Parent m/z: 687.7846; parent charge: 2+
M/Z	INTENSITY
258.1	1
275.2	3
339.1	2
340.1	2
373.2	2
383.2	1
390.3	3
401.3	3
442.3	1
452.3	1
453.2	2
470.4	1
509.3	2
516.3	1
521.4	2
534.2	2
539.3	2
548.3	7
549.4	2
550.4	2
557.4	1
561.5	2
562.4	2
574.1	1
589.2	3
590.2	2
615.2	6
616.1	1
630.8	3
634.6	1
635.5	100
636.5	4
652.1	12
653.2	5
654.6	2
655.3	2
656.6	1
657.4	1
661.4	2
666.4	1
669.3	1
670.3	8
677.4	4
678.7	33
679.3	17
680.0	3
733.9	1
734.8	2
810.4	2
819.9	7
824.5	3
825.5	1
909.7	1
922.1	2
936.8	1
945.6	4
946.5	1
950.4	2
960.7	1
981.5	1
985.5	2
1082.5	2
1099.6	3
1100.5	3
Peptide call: Q(+0.98)FGGC(+57.02)FESADQK
Estimated confidence: moderate, 75%
Not ruled out: none in contention
Measured neutral mass: 1373.555 Da
Fragment matches: precursor-18^2+ (678.7); a6 (670.3); y5 (548.3); y6 (677.4); y7 (824.5); y3 (390.3); y2 (275.2); b7-17 (810.4); b10-18 (1082.5); y5 iso1 (549.4); y7 iso1 (825.5)

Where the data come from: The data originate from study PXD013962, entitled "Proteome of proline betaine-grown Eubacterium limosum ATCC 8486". Origin (species): Eubacterium limosum. Sample details: strain: ATCC 8486; material: cells; medium: defined medium with 50 mM proline betaine; treatment: growth substrate proline betaine. Cleavage enzyme: trypsin. The mass spectrometer was Orbitrap Fusion. Fragment m/z values are accurate only to about 0.5.